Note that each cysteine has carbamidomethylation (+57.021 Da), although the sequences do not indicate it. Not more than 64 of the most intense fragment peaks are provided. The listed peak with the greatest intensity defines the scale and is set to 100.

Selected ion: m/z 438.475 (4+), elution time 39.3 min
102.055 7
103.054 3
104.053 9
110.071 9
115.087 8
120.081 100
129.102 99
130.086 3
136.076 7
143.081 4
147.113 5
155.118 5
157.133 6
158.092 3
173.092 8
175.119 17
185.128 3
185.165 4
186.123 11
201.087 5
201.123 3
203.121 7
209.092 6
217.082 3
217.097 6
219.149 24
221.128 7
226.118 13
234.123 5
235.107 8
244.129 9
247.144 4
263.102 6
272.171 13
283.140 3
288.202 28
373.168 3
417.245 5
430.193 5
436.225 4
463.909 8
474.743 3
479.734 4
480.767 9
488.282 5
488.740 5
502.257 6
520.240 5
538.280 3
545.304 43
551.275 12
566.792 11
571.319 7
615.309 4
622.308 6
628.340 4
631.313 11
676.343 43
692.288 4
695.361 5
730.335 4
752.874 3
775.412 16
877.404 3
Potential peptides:
1. VFDKEGN(deam)GKVMGAELR, high
Molecular formula: C75H123N21O25S | Calculated mass: 1749.8720 Da | Matched intensity: 57% | Backbone bonds with an ion: 12 of 15 | Stretches of unproven order: G6-N7, G8-K9, V10-M11
Fragment annotation: 120.081 -> immonium F, 545.304 -> y5, 288.202 -> y2, 219.149 -> a2, 175.119 -> y1, 775.412 -> y7, 551.275 -> y15(3+), 566.792 -> y11(2+), 186.123 -> GK internal, 631.313 -> y12(2+), 480.767 -> y9(2+), 104.053 -> immonium M, 244.129 -> DK internal, 463.909 -> y13(3+), 235.107 -> FD-28 internal, 173.092 -> AE-28 internal, 102.055 -> immonium E, 622.308 -> y12-18(2+), 263.102 -> FD internal, 502.257 -> y14(3+), 488.282 -> y4, 430.193 -> DKEG internal, 201.087 -> AE internal, 488.740 -> b9(2+), 695.361 -> y13(2+), 520.240 -> FDKE internal, 417.245 -> y3, 247.144 -> b2, 479.734 -> b9-18(2+), 752.874 -> y14(2+), 373.168 -> DKE internal, 158.092 -> y1-17

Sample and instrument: Sample organism: Homo sapiens. The enzyme used for digestion was trypsin. These are HCD spectra.